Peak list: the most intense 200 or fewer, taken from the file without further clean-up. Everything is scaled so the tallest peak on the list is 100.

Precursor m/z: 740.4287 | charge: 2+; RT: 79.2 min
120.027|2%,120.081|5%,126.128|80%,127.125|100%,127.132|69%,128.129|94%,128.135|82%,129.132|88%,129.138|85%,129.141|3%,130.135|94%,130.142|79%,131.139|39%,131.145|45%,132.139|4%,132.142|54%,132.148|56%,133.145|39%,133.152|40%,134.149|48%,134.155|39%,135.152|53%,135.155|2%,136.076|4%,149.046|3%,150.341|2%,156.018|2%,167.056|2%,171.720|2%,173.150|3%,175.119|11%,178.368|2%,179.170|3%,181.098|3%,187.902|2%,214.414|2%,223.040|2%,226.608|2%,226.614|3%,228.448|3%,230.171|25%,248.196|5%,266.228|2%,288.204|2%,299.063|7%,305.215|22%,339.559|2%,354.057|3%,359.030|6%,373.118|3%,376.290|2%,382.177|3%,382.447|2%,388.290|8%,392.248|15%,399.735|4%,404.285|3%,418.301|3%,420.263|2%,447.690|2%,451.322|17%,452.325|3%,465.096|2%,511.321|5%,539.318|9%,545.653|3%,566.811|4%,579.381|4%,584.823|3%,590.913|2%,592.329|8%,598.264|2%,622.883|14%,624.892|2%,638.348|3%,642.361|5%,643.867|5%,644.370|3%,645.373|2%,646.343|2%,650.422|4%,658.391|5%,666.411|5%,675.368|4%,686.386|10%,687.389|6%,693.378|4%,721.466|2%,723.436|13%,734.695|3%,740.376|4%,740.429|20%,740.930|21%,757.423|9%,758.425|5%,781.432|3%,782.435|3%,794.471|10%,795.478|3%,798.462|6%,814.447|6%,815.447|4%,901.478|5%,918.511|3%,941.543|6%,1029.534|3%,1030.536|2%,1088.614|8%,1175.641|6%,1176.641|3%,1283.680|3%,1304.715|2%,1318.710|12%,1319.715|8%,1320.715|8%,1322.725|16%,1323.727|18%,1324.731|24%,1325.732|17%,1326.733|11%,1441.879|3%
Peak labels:
y1 +K(tmtpro)	451.322
y2 +Q	579.381
y3 +S	666.411
y4 +G	723.436
y5 +A	794.471
y6 +F	941.543
y7 +F	1088.614
b1 +(tmtpro)-S	392.248
b2 +F	539.318
b3 +F	686.386
b4 +A	757.423
b5 +G	814.447
b6 +S	901.478
b7 +Q	1029.534
a2	511.321
a3	658.391
parent(2+)	740.429
immonium F	120.081
whole tag	305.215
tag reporter	126.128
tag reporter	127.125
tag reporter	127.132
tag reporter	128.129
tag reporter	128.135
tag reporter	129.132
tag reporter	129.138
tag reporter	129.141
tag reporter	130.135
tag reporter	130.142
tag reporter	131.139
tag reporter	131.145
tag reporter	132.139
tag reporter	132.142
tag reporter	132.148
tag reporter	133.145
tag reporter	133.152
tag reporter	134.149
tag reporter	134.155
tag reporter	135.152
tag reporter	135.155
y1 M+1	452.325
b3 M+1	687.389
parent(2+) M+1	740.930
b4 M+1	758.425
y5 M+1	795.478
b5 M+1	815.447
b7 M+1	1030.536
Match: (tmtpro)-SFFAGSQK(tmtpro)
Confidence: confident, 99%
PTMs: a TMTpro tag on the N-terminus and a TMTpro tag on K8
Molecular formula: C56[13C]14H108N12[15N]4O18
Monoisotopic mass: 1478.8379 Da
Error: +3.4 ppm
Intensity explained: 80%
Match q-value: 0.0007
Organism: Mus musculus
Neutral mass: 1478.843 Da

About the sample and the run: Source organism: Mus musculus. Sample details: run type: fraction series; material: cerebellum; fraction: 30. Digested with trypsin. Measured on Orbitrap Exploris 480 (HCD).